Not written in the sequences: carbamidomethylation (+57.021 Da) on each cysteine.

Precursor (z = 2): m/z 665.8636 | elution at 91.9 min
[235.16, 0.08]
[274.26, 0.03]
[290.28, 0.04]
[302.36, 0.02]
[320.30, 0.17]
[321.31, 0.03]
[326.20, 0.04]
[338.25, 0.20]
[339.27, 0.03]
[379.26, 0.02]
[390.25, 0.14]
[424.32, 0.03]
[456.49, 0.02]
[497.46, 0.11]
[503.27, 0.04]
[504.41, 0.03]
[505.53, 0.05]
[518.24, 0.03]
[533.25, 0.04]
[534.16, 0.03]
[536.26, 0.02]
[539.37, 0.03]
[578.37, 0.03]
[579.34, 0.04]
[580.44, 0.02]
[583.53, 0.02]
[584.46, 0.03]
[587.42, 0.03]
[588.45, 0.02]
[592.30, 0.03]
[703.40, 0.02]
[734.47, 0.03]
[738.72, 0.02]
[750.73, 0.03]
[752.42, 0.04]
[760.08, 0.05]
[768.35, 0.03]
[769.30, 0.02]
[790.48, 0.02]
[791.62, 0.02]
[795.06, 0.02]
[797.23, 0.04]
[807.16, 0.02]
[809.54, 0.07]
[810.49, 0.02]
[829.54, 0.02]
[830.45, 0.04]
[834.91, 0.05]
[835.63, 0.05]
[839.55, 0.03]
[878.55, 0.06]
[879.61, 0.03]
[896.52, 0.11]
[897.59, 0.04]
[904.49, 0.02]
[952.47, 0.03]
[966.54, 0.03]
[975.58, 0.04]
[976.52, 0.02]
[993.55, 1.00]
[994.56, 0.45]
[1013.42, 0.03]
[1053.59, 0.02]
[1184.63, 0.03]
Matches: {"SLHPSFVALTMK": "99%"}
Calculated monoisotopic mass: 1329.7115 Da; Bond coverage: 8 of 11; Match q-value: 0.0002; Protein: KAP NTPase domain-containing protein (Bd0194, Q6MR98); Observed mass: 1329.713 Da; Residues whose order the peaks leave open: S1-H3, F6-V7
Peaks accounted for: b3-H2O 320.30, b3 338.25, y3 379.26, y9++ 497.46, b7 768.35, b7 iso1 769.30, y7 809.54, y7 iso1 810.49, b8 839.55, y8-H2O 878.55, y8-H2O iso1 879.61, y8 896.52, y8 iso1 897.59, b9 952.47, y9-H2O 975.58, y9 993.55, y9 iso1 994.56, b10 1053.59, b11 1184.63

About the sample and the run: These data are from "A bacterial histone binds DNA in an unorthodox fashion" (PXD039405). Sample conditions: organism: Bdellovibrio bacteriovorus; material: cells; extract: sucrose gradient top fraction (soluble cytosolic proteins); method: LTQ Orbitrap Velos, CID, 120 min stepped gradient. The digestion used trypsin. Spectra were acquired by CID fragmentation. Fragments were measured at unit resolution, so match them within 0.5 m/z.